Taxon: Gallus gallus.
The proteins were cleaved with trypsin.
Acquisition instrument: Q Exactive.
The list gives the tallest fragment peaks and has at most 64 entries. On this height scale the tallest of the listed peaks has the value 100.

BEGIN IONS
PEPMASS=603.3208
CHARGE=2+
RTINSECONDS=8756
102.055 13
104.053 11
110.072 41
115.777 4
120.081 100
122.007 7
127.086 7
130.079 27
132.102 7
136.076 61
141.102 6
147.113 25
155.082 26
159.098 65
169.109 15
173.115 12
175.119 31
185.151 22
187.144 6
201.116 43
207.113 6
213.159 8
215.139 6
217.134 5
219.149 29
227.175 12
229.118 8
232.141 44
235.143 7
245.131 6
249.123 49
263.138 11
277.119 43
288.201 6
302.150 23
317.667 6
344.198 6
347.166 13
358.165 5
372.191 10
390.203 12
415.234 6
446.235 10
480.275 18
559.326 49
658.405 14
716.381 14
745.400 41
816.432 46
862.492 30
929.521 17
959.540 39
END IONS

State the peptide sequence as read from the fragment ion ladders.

The precursor sits at m/z 603.3208 with charge 2+, so the neutral mass is 1204.627 Da.

y-ion ladder, read starting at the C-terminus, from H2O plus a proton (19.018):
y1 175.119: +156.101 = R
y2 232.141: +57.022 = G
y3 347.166: +115.025 = maybe D
y4 446.235: +99.069 = V
y5 559.326: +113.091 = L/I
y6 745.400: +186.074 = W
y7 816.432: +71.032 = A
y8 929.521: +113.089 = L/I
Remaining mass between the last y ion and MH+: 276.11 = maybe E + F; order not shown

b series from the N-terminal end, starting value H+ (1.007):
b2 277.119: +276.112 = maybe E + F; order not shown
b3 390.203: +113.084 = L/I

Combined: <gap 276.112>LAWLV<gap 115.025>GR. These steps give only the mass of each gap. L = Leu or Ile.

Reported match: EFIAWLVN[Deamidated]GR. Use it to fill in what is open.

276.112 Da is EF, whose residues add up to 276.111.
115.025 Da is N[Deamidated], whose residues add up to 115.027.
Calculated mass 1204.624 Da; observed 1204.627 Da.

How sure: secure, 99%
Ion assignments: 102.055 [a1]; 120.081 [F immonium]; 175.119 [y1]; 213.159 [internal LV]; 232.141 [y2]; 249.123 [a2]; 277.119 [b2]; 347.166 [y3]; 372.191 [b3-H2O]; 390.203 [b3]; 446.235 [y4]; 559.326 [y5]; 745.400 [y6]; 816.432 [y7]; 929.521 [y8]